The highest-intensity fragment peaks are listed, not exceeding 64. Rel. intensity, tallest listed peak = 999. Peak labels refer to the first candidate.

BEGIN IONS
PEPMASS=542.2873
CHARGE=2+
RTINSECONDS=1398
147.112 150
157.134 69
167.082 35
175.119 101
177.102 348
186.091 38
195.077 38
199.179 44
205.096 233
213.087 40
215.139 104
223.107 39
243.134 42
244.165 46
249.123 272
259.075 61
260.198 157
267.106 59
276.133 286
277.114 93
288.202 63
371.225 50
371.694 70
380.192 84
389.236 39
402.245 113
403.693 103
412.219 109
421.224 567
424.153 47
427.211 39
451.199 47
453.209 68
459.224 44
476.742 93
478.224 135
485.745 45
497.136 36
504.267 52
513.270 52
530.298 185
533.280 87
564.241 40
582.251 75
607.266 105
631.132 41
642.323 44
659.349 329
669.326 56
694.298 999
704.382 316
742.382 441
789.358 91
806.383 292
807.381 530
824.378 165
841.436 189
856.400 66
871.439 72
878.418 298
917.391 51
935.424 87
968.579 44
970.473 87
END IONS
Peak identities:
147.112	y1 +K
260.198	y2 +L
389.236	y3 +E
504.267	y4 +D
704.382	y6 +SL
841.436	y7 +H
421.224	y7^2+
970.473	y8 +E
485.745	y8^2+
243.134	b2 +LE
380.192	b3 +H
824.378	b7
371.225	y3-H2O
412.219	y7-H2O^2+
476.742	y8-H2O^2+
215.139	a2
533.280	precursor-H2O^2+
453.209	internal HSLD
Potential peptides: {"LEHSLDELK": 0.99}
Chemical formula: C47H78N12O17 | Bonds covered: 7 of 8 | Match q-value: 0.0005
Probable second peptide in the scan: FEM(ox)EQNLR [z=2] - y1 175.119, y2 288.202, y3 402.245, b3 424.153, y5 659.349, y6 806.383, y7 935.424

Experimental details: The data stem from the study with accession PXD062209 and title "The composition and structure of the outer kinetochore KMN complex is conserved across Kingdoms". The sample originates from Arabidopsis thaliana. Experimental condition: material: cell suspension culture; extract: GSrhino affinity purification, on-bead digest. Proteolysis was carried out with trypsin. Measurements were performed with Q Exactive as the instrument.